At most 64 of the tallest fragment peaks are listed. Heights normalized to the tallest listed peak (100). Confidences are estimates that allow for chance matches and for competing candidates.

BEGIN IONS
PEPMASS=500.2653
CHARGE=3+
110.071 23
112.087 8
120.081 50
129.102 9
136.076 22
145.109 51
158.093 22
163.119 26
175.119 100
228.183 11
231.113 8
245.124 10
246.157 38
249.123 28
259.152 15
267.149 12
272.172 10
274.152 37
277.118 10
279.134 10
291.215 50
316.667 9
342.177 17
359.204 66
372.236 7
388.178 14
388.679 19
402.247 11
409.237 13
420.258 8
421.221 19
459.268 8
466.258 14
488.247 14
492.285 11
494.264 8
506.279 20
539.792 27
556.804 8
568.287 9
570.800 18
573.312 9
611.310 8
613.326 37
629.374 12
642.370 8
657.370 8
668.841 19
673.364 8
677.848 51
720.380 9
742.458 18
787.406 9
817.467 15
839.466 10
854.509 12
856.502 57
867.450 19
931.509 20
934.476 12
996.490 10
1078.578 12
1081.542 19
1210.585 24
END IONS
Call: [+144.1021]-EFFNGK[+144.1021]EPSR (high)
Modifications: an iTRAQ 4-plex tag on the N-terminus and an iTRAQ 4-plex tag on K6
Chemical formula: C62[13C]6H103N17[15N]2O19
Explained intensity: 51%
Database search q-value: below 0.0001
Protein: Endoplasmic reticulum chaperone BiP (Hspa5, P20029)
Precursor neutral mass: 1497.774 Da
Fragment assignments: 175.119 -> y1, 359.204 -> y3, 145.109 -> cleaved tag, 120.081 -> immonium F, 246.157 -> a1, 274.152 -> b1, 613.326 -> y9(2+), 539.792 -> y8(2+), 158.093 -> y1-17, 931.509 -> y7, 506.279 -> b6(2+), 421.221 -> b2, 570.800 -> b7(2+), 342.177 -> y3-17, 817.467 -> y6, 488.247 -> y4, 466.258 -> y7(2+), 409.237 -> y6(2+), 1078.578 -> y8, 402.247 -> int. K[+144.1021]E, 245.124 -> y2-17, 573.312 -> int. NGK[+144.1021]E, 568.287 -> b3, 459.268 -> int. GK[+144.1021]E, 494.264 -> p-18(3+), 112.087 -> immonium R-17

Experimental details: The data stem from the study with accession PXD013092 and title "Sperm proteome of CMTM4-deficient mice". Source organism: Mus musculus. Sample conditions: material: sperm; itraq mix: Cmtm4 knockout and wild type. Protease used: trypsin. Source instrument: Q Exactive.